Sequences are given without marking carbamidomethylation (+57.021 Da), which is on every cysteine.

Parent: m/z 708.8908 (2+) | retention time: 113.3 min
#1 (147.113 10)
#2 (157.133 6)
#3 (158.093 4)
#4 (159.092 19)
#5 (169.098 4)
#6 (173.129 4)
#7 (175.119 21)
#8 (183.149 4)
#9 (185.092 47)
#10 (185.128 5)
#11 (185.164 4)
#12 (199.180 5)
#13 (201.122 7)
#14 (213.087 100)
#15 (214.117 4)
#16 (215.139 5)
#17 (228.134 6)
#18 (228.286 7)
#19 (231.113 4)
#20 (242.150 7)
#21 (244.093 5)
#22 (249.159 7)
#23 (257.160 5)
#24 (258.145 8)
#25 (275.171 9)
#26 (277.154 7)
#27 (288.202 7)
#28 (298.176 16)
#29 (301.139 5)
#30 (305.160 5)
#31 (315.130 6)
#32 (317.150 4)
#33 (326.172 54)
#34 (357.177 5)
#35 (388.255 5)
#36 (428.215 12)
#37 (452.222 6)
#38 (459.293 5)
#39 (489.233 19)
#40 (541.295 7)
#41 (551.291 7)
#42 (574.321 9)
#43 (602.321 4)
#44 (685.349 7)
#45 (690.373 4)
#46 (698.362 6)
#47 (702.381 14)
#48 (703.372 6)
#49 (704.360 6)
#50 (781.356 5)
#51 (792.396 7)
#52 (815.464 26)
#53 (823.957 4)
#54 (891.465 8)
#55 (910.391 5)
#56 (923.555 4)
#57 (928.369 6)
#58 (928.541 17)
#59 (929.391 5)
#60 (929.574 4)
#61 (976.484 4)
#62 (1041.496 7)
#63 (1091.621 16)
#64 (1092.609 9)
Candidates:
1. [Delta:H(2)C(2)]-DALYLIQDAIQK	90%
Monoisotopic mass: 1415.7660 Da; Precursor mass error: +0.7 ppm; Intensity explained: 65%; Bond coverage: 10 of 11; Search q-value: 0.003; Order taken from the database: D1-A2
Assignments: 213.087 -> b2, 326.172 -> b3, 185.092 -> a2, 815.464 -> y7, 489.233 -> b4, 928.541 -> y8, 298.176 -> a3, 1091.621 -> y9, 702.381 -> y6, 428.215 -> internal IQDA, 147.113 -> y1, 574.321 -> y5, 275.171 -> y2, 258.145 -> y2-NH3, 277.154 -> internal LY, 249.159 -> internal LY-CO, 685.349 -> y6-NH3, 242.150 -> internal IQ, 157.133 -> internal AL-CO, 315.130 -> internal QDA, 257.160 -> y2-H2O, 388.255 -> y3, 185.128 -> internal AL, 357.177 -> internal IQD, 244.093 -> internal QD, 459.293 -> y4, 602.321 -> b5

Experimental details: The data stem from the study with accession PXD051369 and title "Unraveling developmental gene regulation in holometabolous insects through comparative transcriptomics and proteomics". The biological source of the sample is Bombyx mori. Recorded for this sample: material: whole animal; time: egg, freshly laid (white); stage: egg. Proteins were subjected to digestion with trypsin. Data were collected with HCD fragmentation on Orbitrap Exploris 480.